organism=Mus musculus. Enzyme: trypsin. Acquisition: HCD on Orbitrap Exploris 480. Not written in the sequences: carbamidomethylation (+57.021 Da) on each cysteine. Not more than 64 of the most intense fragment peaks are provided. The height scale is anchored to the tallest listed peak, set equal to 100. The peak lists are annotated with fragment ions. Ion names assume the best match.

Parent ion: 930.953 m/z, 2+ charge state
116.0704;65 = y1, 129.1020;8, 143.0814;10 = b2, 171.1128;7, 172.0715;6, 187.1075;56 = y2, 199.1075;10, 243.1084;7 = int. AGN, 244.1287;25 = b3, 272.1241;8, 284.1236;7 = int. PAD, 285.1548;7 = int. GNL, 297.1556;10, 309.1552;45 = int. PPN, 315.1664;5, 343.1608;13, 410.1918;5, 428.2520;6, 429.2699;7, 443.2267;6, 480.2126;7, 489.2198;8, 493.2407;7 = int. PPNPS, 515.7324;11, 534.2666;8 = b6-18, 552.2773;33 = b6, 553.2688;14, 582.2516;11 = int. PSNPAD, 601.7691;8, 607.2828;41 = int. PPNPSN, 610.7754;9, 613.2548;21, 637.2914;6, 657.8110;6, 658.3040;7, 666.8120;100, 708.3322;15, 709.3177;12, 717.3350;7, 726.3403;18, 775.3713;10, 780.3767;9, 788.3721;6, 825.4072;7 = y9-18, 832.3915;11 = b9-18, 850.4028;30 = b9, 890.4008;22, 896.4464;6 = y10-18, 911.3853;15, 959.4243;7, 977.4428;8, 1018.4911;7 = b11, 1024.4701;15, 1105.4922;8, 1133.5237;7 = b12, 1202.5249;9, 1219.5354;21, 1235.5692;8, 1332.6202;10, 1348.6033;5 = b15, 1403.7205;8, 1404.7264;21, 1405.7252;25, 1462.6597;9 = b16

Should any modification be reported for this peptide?
Negative.

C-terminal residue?
It is proline (P).

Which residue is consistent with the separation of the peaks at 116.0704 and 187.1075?
The gap is 71.0371, which matches alanine (A), residue mass 71.0371.

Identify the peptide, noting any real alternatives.
AATPPNPSNPADSAGNLVAP, very strong, 99%

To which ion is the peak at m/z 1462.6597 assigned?
The signal at m/z 1462.6597 corresponds to b16, namely the first 16 residues (AATPPNPSNPADSAGN), charge 1+.

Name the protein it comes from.
BAG family molecular chaperone regulator 3 (Bag3, Q9JLV1), residues 558 to 577.

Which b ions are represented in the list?
b2, b3, b6, b9, b11, b12, b15 and b16.

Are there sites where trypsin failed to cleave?
None.